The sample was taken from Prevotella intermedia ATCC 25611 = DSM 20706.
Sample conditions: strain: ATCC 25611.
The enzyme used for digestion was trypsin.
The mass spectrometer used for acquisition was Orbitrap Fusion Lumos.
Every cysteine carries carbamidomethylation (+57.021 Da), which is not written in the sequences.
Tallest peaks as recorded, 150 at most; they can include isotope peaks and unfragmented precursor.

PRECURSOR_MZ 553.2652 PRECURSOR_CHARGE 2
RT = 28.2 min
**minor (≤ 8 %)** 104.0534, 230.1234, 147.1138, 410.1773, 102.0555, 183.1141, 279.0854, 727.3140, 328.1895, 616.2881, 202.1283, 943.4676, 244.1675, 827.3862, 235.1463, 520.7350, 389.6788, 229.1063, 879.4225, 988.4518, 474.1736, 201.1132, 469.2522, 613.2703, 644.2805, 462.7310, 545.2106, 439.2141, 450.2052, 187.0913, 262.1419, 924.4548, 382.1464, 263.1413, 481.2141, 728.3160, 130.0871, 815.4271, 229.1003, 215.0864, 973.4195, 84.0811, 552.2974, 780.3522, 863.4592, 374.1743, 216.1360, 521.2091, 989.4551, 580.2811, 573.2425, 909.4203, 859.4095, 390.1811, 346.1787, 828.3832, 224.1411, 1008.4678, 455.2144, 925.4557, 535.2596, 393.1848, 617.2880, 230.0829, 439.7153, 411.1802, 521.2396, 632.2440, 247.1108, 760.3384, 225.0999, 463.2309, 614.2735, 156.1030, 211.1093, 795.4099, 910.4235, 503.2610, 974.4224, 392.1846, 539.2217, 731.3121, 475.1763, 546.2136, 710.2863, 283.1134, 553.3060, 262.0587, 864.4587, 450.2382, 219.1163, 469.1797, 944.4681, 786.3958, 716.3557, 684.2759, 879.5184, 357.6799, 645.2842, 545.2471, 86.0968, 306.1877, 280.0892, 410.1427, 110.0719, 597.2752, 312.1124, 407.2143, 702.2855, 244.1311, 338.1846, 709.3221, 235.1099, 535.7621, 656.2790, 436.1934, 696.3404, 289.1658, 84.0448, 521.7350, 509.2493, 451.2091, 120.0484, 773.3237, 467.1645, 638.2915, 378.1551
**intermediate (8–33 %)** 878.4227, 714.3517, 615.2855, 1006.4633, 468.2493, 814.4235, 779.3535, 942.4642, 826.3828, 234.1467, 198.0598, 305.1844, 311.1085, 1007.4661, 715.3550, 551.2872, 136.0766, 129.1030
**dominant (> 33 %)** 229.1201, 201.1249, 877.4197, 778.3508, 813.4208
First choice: VEVYM(+15.99)YASK
Confidence in the match: near certain
Could also be: -
Mods: oxidation on M5; Error: -0.3 ppm; Matched intensity: 81%; Backbone bonds with an ion: 8 of 8; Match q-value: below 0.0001
Annotated peaks: 84.0448 immonium E-H2O, 84.0811 immonium K-NH3, 102.0555 immonium E, 104.0534 immonium M, 129.1030 y1-H2O, 130.0871 y1-NH3, 136.0766 immonium Y, 147.1138 y1, 201.1249 a2, 202.1283 a2 isotope, 211.1093 b2-H2O, 216.1360 y2-H2O, 229.1201 b2, 230.1234 b2 isotope, 234.1467 y2, 235.1099 internal YA, 235.1463 internal VY-CO, 263.1413 internal VY, 283.1134 internal YM(+15.99)-CO, 305.1844 y3, 306.1877 y3 isotope, 311.1085 internal YM(+15.99), 312.1124 internal YM(+15.99) isotope, 328.1895 b3, 357.6799 y6-CH4SO(2+), 374.1743 internal EVY-H2O, 382.1464 internal M(+15.99)YA, 389.6788 y6(2+), 390.1811 y6(2+) isotope, 392.1846 internal EVY, 407.2143 y7-CH4SO(2+), 410.1773 internal VYM(+15.99), 411.1802 internal VYM(+15.99) isotope, 439.2141 y7(2+), 439.7153 y7(2+) isotope, 450.2382 y4-H2O, 468.2493 y4, 469.1797 internal M(+15.99)YAS, 469.2522 y4 isotope, 474.1736 internal YM(+15.99)Y, 475.1763 internal YM(+15.99)Y isotope, 539.2217 internal EVYM(+15.99), 545.2106 internal YM(+15.99)YA, 546.2136 internal YM(+15.99)YA isotope, 551.2872 y5-CH4SO, 573.2425 internal VYM(+15.99)Y, 597.2752 y5-H2O, 615.2855 y5, 616.2881 y5 isotope, 617.2880 y5 2nd isotope, 638.2915 b5, 714.3517 y6-CH4SO, 715.3550 y6-CH4SO isotope, 716.3557 y6-CH4SO 2nd isotope, 760.3384 y6-H2O, 778.3508 y6, 779.3535 y6 isotope, 780.3522 y6 2nd isotope, 813.4208 y7-CH4SO, 814.4235 y7-CH4SO isotope, 815.4271 y7-CH4SO 2nd isotope, 859.4095 y7-H2O, 877.4197 y7, 878.4227 y7 isotope, 879.4225 y7 2nd isotope, 942.4642 y8-CH4SO, 943.4676 y8-CH4SO isotope, 944.4681 y8-CH4SO 2nd isotope, 988.4518 y8-H2O, 989.4551 y8-H2O isotope, 1006.4633 y8, 1007.4661 y8 isotope, 1008.4678 y8 2nd isotope
Likely co-fragmented peptide: MM(+15.99)VNYGMDK, 2+, precursor 552.73. Ions: 262.1419 y2, 279.0854 b2, 378.1551 b3, 393.1848 y3, 450.2052 y4, 613.2703 y5, 727.3140 y6, 826.3828 y7, 973.4195 y8